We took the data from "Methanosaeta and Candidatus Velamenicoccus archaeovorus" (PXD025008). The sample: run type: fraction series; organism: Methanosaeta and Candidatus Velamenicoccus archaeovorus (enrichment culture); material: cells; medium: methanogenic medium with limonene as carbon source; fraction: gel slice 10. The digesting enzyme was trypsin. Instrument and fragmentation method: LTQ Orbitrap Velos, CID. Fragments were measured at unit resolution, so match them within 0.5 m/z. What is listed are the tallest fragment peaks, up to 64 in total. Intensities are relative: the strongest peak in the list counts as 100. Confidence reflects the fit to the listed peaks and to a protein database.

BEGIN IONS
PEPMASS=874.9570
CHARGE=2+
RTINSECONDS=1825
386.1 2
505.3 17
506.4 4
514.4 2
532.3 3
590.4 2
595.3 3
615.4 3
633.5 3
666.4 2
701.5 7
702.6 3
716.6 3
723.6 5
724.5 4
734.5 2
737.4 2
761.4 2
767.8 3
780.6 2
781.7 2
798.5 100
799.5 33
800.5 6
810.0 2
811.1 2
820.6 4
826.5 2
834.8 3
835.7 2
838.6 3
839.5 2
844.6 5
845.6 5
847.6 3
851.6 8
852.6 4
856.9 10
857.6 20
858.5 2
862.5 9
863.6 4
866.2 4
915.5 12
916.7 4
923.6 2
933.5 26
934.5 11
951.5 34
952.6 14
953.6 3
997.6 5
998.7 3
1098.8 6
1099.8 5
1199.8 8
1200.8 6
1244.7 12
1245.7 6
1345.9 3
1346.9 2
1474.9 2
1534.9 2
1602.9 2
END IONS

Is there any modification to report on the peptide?
No modifications to list.

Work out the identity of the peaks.
y4 at 505.3; y4 M+1 at 506.4; b5-H2O at 532.3; b6-H2O at 633.5; y6 at 701.5; y6 M+1 at 702.6; b7-H2O at 734.5; y7-H2O at 780.6; y7 at 798.5; y7 M+1 at 799.5; y8-H2O at 851.6; y8-H2O M+1 at 852.6; b8-H2O at 862.5; b9-H2O at 933.5; b9 at 951.5; b9 M+1 at 952.6; y9 at 997.6; y9 M+1 at 998.7; y10 at 1098.8; y10 M+1 at 1099.8; y11 at 1199.8; y11 M+1 at 1200.8; b12 at 1244.7; b12 M+1 at 1245.7; b14 at 1474.9; b15 at 1602.9

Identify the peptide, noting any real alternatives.
  ITATYTTQAPPVTEQK [near certain, 99%]

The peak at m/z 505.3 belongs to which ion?
The ion y4 gives the peak at m/z 505.3; it corresponds to the last 4 residues (TEQK), charge 1+.

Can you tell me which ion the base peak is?
m/z 798.5, ion y7, the last 7 residues (PPVTEQK), charge 1+.

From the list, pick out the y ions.
y4, y6, y7, y9, y10 and y11.

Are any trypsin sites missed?
Zero.